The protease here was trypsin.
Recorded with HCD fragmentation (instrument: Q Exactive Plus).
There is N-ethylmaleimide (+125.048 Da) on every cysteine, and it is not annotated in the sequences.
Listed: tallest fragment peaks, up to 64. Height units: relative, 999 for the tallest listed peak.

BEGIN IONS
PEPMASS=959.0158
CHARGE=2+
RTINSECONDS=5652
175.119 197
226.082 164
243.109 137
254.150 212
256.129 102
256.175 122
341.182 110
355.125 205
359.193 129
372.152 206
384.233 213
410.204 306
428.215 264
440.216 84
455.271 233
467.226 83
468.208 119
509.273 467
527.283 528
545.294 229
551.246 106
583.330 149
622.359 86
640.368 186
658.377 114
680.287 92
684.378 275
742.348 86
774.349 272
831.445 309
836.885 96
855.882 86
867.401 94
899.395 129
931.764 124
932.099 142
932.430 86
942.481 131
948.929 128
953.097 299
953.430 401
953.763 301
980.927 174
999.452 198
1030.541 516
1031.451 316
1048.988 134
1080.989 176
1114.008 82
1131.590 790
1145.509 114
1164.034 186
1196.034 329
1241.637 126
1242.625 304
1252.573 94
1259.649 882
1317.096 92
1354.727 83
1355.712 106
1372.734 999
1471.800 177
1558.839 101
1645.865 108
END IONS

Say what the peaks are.
b3-H2O at 254.150, y2 at 256.175, b4-H2O at 341.182, b4 at 359.193, y4 at 384.233, b5-H2O at 428.215, y5 at 455.271, b6-H2O at 527.283, b6 at 545.294, y6 at 583.330, b7-H2O at 640.368, b7 at 658.377, y7 at 684.378, y8 at 831.445, y9-NH3 at 942.481, y10 at 1030.541, y11 at 1131.590, y12-H2O at 1241.637, y12-NH3 at 1242.625, y12 at 1259.649, y13-H2O at 1354.727, y13-NH3 at 1355.712, y13 at 1372.734, y14 at 1471.800, y15 at 1558.839, y16 at 1645.865

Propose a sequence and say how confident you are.
ATVSSVIQTAQFTQAGATK[Label:13C(6)15N(2)] 99%

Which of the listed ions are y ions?
y2, y4, y5, y6, y7, y8, y10, y11, y12, y13, y14, y15 and y16.

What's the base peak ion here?
For m/z 1372.734, the assignment is y13: the last 13 residues (IQTAQFTQAGATK), charge 1+.